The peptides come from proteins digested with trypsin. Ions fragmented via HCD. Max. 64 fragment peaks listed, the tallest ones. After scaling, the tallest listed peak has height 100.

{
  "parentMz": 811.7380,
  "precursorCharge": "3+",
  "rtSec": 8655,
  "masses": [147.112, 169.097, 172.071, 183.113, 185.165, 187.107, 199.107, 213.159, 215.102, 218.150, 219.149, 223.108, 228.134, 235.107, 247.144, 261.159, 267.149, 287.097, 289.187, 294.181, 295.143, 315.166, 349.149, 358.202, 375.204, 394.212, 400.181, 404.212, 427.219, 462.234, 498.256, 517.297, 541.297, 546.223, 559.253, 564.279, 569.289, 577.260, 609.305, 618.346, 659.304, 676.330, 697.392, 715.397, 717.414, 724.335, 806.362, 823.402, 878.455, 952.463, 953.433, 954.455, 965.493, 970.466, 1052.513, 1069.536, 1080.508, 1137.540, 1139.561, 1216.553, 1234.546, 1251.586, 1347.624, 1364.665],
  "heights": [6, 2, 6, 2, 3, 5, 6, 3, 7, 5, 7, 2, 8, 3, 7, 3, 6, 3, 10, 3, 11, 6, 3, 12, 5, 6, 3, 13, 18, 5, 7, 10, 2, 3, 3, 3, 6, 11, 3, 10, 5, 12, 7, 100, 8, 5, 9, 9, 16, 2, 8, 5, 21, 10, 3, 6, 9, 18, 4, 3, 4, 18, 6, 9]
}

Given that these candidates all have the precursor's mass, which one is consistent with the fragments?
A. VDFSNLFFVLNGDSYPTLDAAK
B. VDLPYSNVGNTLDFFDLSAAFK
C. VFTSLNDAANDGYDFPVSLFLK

A, sequence VDFSNLFFVLNGDSYPTLDAAK. Tally of matched b and y ions: 19 for A, 4 for B and 2 for C.

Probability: 99%
Explained peaks:
  147.11 y1
  172.07 int NG
  185.17 int VL-CO
  187.11 a2
  199.11 int PT
  213.16 int VL
  215.10 b2
  218.15 y2
  219.15 int FV-CO
  228.13 int NL
  235.11 int FS
  247.14 int FV
  261.16 int LF
  267.15 int FF-CO
  287.10 int NGD
  289.19 y3
  295.14 int FF
  315.17 int SNL
  349.15 int FSN
  358.20 y7++
  375.20 int NLF
  394.21 int FFV
  400.18 int LNGD
  404.21 y4
  427.22 int PTLD
  462.23 int FSNL
  498.26 int PTLDA
  517.30 y5
  546.22 b5-NH3
  569.29 int PTLDAA
  618.35 y6
  659.30 b6-NH3
  676.33 b6
  697.39 y7-H2O
  715.40 y7
  806.36 b7-NH3
  823.40 b7
  878.46 y8
  952.46 b8-H2O
  953.43 b8-NH3
  965.49 y9
  970.47 b8
  1052.51 b9-NH3
  1069.54 b9
  1080.51 y10
  1137.54 y11
  1234.55 y12-NH3
  1251.59 y12
  1347.62 y13-NH3
  1364.67 y13